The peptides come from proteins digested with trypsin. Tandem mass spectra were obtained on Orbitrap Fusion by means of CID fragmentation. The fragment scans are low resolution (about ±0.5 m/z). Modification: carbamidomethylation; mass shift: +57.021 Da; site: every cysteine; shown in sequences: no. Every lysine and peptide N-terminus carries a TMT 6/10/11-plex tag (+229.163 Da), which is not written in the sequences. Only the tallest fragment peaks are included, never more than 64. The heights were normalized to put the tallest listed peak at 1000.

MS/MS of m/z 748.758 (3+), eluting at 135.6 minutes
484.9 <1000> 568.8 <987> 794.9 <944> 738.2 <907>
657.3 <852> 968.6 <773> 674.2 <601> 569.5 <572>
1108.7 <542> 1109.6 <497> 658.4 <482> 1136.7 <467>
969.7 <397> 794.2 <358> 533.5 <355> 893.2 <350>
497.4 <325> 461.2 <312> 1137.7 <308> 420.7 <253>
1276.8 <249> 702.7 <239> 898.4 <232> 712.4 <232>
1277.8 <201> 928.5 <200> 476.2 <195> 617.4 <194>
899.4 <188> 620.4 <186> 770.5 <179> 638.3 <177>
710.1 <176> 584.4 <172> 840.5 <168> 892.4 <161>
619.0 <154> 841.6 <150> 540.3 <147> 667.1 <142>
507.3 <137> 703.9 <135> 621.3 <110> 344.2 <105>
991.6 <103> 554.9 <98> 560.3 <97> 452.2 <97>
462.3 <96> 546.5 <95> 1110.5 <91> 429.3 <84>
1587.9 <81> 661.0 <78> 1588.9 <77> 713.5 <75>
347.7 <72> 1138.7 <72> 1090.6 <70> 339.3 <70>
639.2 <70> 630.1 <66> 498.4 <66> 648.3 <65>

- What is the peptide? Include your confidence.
  GPLSQQQPAPIGALPVAGSQV [0.99]

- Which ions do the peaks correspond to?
  - 461.2: y5
- 462.3: y5 13C
- 484.9: b7++
- 497.4: b3
- 498.4: b3 13C
- 533.5: b8++
- 560.3: y6
- 584.4: b4
- 617.4: b10++
- 630.1: y14-H2O++
- 657.3: y7
- 658.4: y7 13C
- 674.2: b11++
- 702.7: b12++
- 712.4: b5
- 713.5: b5 13C
- 738.2: b13++
- 770.5: y8
- 794.9: b14++
- 840.5: b6
- 892.4: b16++
- 898.4: y10
- 928.5: b17++
- 968.6: b7
- 969.7: b7 13C
- 1090.6: y12-H2O
- 1108.7: y12
- 1136.7: b9
- 1137.7: b9 13C
- 1276.8: y14
- 1277.8: y14 13C
- 1587.9: b14
- 1588.9: b14 13C

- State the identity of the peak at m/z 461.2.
  The ion y5 accounts for m/z 461.2: the last 5 residues (AGSQV), charge 1+.

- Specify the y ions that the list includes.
  y5, y6, y7, y8, y10, y12 and y14.

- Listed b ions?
  b3, b4, b5, b6, b7, b8, b9, b10, b11, b12, b13, b14, b16 and b17.